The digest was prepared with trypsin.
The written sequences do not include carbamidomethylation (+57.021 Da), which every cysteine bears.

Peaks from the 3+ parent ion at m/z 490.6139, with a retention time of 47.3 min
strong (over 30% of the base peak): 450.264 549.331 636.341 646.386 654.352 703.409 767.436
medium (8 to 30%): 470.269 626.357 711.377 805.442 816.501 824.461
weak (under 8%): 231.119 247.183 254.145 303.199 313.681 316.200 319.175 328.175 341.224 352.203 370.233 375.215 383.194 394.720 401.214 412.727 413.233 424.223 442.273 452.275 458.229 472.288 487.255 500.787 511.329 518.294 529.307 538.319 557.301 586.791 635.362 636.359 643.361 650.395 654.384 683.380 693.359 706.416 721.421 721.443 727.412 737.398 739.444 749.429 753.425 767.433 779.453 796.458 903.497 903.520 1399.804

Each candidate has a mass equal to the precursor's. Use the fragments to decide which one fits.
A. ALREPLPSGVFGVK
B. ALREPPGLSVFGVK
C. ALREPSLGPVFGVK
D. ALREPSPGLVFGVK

Selected: C, ALREPSLGPVFGVK. Matching b and y ions: 9 for A, 10 for B, 16 for C and 11 for D.

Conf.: 0.99
Annotated peaks: 303.199 is y3 | 319.175 is b6-NH3++ | 341.224 is b3 | 352.203 is y7++ | 375.215 is b7-H2O++ | 401.214 is int GPVF | 412.727 is b8++ | 442.273 is a4 | 450.264 is y4 | 452.275 is y9++ | 470.269 is b4 | 500.787 is y10++ | 549.331 is y5 | 626.357 is a6 | 636.341 is b6-H2O | 643.361 is y12++ | 646.386 is y6 | 654.352 is b6 | 703.409 is y7 | 739.444 is a7 | 749.429 is b7-H2O | 767.436 is b7 | 796.458 is a8 | 816.501 is y8 | 824.461 is b8 | 903.497 is b9-H2O | 903.520 is y9